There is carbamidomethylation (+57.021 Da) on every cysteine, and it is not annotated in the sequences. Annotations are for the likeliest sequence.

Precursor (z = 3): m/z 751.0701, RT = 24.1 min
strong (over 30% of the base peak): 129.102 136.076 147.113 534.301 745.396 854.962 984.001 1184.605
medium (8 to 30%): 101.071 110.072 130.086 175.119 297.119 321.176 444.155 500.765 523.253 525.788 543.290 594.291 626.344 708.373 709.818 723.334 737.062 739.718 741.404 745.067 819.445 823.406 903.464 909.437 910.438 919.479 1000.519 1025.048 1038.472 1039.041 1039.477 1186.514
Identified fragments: immonium Y 136.076 | y1+ 175.119 | y10++ 500.765 | b9-NH3++ 525.788 | b9++ 534.301 | b4+ 543.290 | b11++ 626.344 | y20+++ 708.373 | prec-H2O+++ 745.067 | prec-NH3+++ 745.396 | y16++ 819.445 | y17++ 854.962 | y9+ 903.464 | y18++ 919.479 | y19++ 984.001 | y10+ 1000.519 | b20++ 1039.041 | y12+ 1184.605
Proposed sequence: KREEAPSLRP(+15.99)APPPISGGGYR
Confidence in the match: uncertain

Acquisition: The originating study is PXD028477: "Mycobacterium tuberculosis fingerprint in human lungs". The study's record names Homo sapiens and Mycobacterium tuberculosis H37Rv. Proof-of-concept study testing whether pulmonary tuberculosis can be diagnosed from exhaled breath condensate (EBC) by detecting Mycobacterium tuberculosis lipids, lipoarabinomannan and proteins. Label-free proteomics compared individual EBCs from smear-positive adult TB patients and culture- or smear-positive children with healthy adults, healthy children and adults with bacterial pneumonia, and followed some children during anti-TB treatment. Protein digestion was performed with trypsin. Note that the instrument was Q Exactive HF-X.